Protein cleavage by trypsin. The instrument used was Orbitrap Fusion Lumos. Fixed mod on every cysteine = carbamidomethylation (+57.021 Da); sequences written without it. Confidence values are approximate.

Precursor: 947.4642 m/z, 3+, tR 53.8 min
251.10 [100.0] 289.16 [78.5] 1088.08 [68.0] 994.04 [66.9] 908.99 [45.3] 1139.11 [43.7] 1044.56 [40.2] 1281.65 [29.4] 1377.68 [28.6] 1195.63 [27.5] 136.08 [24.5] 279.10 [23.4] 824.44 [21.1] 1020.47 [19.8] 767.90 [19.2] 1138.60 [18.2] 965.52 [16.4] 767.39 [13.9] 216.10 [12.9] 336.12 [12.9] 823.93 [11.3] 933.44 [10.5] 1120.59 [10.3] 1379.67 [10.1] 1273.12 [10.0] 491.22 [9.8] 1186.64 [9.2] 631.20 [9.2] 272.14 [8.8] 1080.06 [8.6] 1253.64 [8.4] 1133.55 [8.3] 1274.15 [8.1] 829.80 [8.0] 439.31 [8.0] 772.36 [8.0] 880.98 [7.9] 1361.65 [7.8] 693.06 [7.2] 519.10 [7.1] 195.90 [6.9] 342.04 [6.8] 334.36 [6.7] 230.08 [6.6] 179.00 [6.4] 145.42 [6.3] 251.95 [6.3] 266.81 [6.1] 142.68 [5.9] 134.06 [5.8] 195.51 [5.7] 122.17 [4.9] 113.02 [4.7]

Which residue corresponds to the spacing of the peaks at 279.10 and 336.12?
It works out to 57.02, which fits glycine (G) (residue mass 57.02).

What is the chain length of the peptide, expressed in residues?
Residue count: 27.

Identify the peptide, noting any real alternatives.
  DYGDNTSTGLGLLRPFLSGSNALSDNR (prob. 99%)

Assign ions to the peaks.
289.16: y2; 491.22: y4; 933.44: y9; 1020.47: y10; 1133.55: y11; 1377.68: y13; 767.39: y14++; 823.93: y15++; 908.99: y17++; 965.52: y18++; 994.04: y19++; 1044.56: y20++; 1088.08: y21++; 1138.60: y22++; 1195.63: y23++; 1281.65: y25++; 279.10: b2; 336.12: b3; 272.14: y2-NH3; 772.36: y7-NH3; 251.10: a2; 216.10: internal NT; 230.08: internal DN; 136.08: Y immonium; 767.90: y14++ 13C; 824.44: y15++ 13C; 1139.11: y22++ 13C

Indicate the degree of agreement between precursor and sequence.
By calculation the m/z is 947.4652, which means an error of -1.0 ppm.